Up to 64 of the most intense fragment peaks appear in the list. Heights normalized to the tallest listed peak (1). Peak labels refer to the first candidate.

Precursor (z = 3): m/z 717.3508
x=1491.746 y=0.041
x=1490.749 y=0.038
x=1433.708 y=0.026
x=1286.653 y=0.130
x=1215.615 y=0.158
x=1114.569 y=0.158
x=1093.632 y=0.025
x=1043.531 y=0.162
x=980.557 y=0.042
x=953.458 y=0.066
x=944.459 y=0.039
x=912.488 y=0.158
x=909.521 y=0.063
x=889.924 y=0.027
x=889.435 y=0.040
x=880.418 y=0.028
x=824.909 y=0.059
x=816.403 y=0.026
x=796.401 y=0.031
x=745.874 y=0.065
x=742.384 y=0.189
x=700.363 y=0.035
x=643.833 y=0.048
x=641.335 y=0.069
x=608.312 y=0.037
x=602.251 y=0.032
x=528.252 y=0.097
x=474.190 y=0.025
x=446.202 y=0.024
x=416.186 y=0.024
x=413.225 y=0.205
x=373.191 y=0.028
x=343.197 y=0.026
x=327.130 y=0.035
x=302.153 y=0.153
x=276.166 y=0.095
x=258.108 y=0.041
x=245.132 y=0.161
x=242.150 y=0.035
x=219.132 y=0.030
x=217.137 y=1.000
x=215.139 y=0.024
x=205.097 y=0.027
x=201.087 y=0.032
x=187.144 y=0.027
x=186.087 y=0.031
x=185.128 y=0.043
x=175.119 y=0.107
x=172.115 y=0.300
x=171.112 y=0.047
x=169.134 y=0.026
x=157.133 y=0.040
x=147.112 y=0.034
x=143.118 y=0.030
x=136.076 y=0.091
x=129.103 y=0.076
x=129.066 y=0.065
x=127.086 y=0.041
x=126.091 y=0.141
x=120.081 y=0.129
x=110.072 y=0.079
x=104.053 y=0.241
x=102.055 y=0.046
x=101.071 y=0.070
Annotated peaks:
* 175.119 = y1 +R
* 276.166 = y2 +T
* 413.225 = y3 +H
* 528.252 = y4 +D
* 641.335 = y5 +L
* 742.384 = y6 +T
* 912.488 = y7 +K[Acetyl]
* 1043.531 = y8 +M
* 1114.569 = y9 +A
* 1215.615 = y10 +T
* 608.312 = y10^2+
* 1286.653 = y11 +A
* 643.833 = y11^2+
* 1433.708 = y12 +F
* 1490.749 = y13 +G
* 745.874 = y13^2+
* 796.401 = y14^2+ +T
* 824.909 = y15^2+ +G
* 889.435 = y16^2+ +E
* 953.458 = y18^2+ +GA
* 245.132 = b2 +MI
* 302.153 = b3 +G
* 373.191 = b4 +A
* 816.403 = y15-NH3^2+
* 880.418 = y16-H2O^2+
* 944.459 = y18-H2O^2+
* 217.137 = a2
* 101.071 = internal GA-CO
* 129.066 = internal GA
* 171.112 = internal IG
* 187.144 = internal TL-CO
* 201.087 = internal AE
* 205.097 = internal GF
* 215.139 = internal TL
* 242.150 = internal IGA
* 258.108 = internal GAE
* 102.055 = Imm-E
* 104.053 = Imm-M
* 110.072 = Imm-H
* 120.081 = Imm-F
* 126.091 = Imm-K(ac)-NH3
* 143.118 = Imm-K(ac)
* 1491.746 = y13 isotope
Potential peptides:
1. MIGAEGTGFATAMK[Acetyl]TLDHTR, probability 0.99
Modifications: acetylation on K14
Calculated mass: 2149.0296 Da
Error: +0.4 ppm
Cleavages seen: 18 of 19
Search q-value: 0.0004
From protein: Probable acyl-CoA dehydrogenase fadE25 (fadE, Q7AKM9)
Organism: Streptomyces coelicolor
Precursor neutral mass: 2149.031 Da
Residues whose order the peaks leave open: M1-I2

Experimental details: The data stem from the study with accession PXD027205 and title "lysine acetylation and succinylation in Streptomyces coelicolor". organism=Streptomyces coelicolor. The sample: strain: M145; material: mycelium cells; medium: TSB with 50 mM glucose; time: log phase, 2 days. Peptides were produced with trypsin as the protease. The spectra come from Q Exactive HF-X, and fragmentation was by HCD.